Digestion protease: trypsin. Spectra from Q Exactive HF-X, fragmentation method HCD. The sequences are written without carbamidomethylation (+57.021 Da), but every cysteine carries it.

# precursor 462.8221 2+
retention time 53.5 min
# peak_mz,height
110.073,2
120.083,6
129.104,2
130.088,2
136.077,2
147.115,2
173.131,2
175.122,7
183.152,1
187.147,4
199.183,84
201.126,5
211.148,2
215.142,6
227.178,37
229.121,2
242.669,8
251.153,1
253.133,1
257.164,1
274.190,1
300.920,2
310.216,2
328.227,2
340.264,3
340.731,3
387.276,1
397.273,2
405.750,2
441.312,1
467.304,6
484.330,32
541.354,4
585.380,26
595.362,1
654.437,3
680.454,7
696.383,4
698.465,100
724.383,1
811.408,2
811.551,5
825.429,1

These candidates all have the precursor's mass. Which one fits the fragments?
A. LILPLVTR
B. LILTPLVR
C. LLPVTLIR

B

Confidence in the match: very strong, 99%
Ion assignments:
y6	698.465
a2	199.183
b2	227.178
y4	484.330
y5	585.380
y4^2	242.669
y6-H2O	680.454
y1	175.122
internal-LT	215.142
y4-NH3	467.304
y7	811.551
internal-LT-CO	187.147
y6-H2O^2	340.731
b3	340.264
y7-H2O^2	397.273
internal-PLV	310.216
internal-PL	211.148
internal-ILT	328.227
b4	441.312
y2-NH3	257.164
y3	387.276
y2	274.190
internal-PL-CO	183.152